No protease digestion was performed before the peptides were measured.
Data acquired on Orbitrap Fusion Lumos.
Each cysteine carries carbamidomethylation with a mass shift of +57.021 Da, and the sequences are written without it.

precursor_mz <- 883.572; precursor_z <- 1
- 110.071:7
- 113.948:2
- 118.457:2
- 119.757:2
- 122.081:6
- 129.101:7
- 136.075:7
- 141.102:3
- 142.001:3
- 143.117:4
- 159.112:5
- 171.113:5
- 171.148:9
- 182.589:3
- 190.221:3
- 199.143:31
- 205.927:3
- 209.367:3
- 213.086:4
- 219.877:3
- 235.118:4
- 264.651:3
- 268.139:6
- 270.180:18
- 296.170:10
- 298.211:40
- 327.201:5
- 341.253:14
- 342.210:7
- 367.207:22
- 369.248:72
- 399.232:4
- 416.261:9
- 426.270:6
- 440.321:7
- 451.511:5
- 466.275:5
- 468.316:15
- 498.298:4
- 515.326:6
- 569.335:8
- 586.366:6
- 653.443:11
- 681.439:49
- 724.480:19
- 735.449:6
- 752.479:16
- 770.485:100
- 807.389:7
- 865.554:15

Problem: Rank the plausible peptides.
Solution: VVVAVGRAL, 99%

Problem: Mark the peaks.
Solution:
- int(VA-CO), 143.117
- int(VA), 171.113
- a2, 171.148
- b2, 199.143
- int(VVA), 270.180
- b3, 298.211
- int(VAVG), 327.201
- a4, 341.253
- b4, 369.248
- y4-NH3, 399.232
- y4, 416.261
- a5, 440.321
- b5, 468.316
- y5-NH3, 498.298
- y5, 515.326
- y6-NH3, 569.335
- y6, 586.366
- a7, 653.443
- b7, 681.439
- a8, 724.480
- b8-NH3, 735.449
- b8, 752.479
- p-H2O, 865.554

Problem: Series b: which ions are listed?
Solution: b2, b3, b4, b5, b7 and b8.